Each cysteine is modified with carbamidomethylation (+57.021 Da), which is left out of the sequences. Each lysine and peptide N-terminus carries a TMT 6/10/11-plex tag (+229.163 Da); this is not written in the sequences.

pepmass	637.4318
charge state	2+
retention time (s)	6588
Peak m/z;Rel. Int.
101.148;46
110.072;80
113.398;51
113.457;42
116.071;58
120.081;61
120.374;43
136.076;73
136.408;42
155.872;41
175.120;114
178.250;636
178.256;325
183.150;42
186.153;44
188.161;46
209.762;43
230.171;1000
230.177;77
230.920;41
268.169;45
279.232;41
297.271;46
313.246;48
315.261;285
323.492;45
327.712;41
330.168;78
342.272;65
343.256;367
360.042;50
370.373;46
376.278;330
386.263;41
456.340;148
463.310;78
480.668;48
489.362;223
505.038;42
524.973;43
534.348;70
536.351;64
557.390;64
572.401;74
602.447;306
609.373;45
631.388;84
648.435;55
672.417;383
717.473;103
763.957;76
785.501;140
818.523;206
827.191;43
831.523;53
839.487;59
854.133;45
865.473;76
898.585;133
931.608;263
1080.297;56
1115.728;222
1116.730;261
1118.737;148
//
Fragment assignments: [(230.171, "cleaved tag"), (315.261, "a(1)"), (330.168, "int ITD"), (343.256, "b(1)"), (376.278, "y(1)"), (456.340, "b(2)"), (489.362, "y(2)"), (557.390, "b(3)"), (602.447, "y(3)"), (672.417, "b(4)"), (717.473, "y(4)"), (785.501, "b(5)"), (818.523, "y(5)"), (898.585, "b(6)"), (931.608, "y(6)")]
Candidates, best first: {"IITDLLK": "85%", "ILTDILK": "10%"}
PTMs: only the fixed ones
Formula: C54[13C]8H110N10[15N]2O15
Precursor mass error: +5.3 ppm
Explained intensity: 50%
Protein: 3'-5' exonuclease DinG (dinG, B8FZZ1)
Residues: 583-589
Taxon: Desulfitobacterium hafniense
Neutral mass: 1272.849 Da
Order taken from the database: none

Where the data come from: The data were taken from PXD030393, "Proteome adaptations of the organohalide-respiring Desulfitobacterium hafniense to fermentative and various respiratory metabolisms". This sample is of Desulfitobacterium hafniense DCB-2 origin. Experimental condition: strain: DCB-2; material: cells; extract: OFF-Gel peptide fraction; fraction: 05. Proteins were subjected to digestion with trypsin. The instrument was Orbitrap Fusion Lumos, and the fragmentation method was HCD.